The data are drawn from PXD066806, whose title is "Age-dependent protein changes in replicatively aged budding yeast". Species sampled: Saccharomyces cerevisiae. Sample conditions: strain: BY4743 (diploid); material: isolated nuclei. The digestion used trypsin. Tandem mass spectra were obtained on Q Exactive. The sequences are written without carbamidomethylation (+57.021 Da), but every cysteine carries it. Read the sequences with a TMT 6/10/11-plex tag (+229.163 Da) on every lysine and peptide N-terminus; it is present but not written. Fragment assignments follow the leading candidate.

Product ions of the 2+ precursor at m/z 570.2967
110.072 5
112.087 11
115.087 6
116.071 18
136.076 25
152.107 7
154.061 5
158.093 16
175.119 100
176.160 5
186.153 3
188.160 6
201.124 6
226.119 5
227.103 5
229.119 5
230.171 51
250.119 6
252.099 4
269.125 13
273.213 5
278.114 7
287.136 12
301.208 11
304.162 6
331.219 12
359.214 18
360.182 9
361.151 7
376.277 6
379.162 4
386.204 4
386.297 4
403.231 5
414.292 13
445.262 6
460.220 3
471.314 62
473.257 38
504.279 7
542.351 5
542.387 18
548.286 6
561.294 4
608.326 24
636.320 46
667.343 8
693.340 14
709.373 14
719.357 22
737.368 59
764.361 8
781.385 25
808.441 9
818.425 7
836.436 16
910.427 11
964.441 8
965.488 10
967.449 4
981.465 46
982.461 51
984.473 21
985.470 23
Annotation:
- y1, 175.119
- b4, 737.368
- tag ion, 230.171
- b3, 636.320
- b2, 473.257
- y6, 781.385
- immonium Y, 136.076
- a3, 608.326
- b4-H2O, 719.357
- b1, 359.214
- b5, 836.436
- y1-NH3, 158.093
- a4, 709.373
- a1, 331.219
- y2-NH3, 287.136
- immonium R-NH3, 112.087
- b6, 965.488
- a5, 808.441
- y5, 667.343
- y6-NH3, 764.361
- internal NY, 278.114
- internal NYT-H2O, 361.151
- b5-H2O, 818.425
- y4, 504.279
- y2, 304.162
- a2, 445.262
- internal NY-CO, 250.119
- internal TV, 201.124
- y3, 403.231
- internal VE, 229.119
- prec-H2O++, 561.294
- y3-NH3, 386.204
- internal NYT, 379.162
Best hit: ENYTVER
Match confidence: 99%
Modifications: only the fixed ones | Monoisotopic mass: 1138.5821 Da | Precursor error: -2.9 ppm | Backbone bonds with an ion: 6 of 6 | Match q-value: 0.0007 | From protein: Carbamoyl phosphate synthase arginine-specific large chain (CPA2, P03965) | Protein positions: 458-464 | Neutral mass: 1138.579 Da | Specificity: one end was not made by the enzyme | Order not fixed by the main ion series: none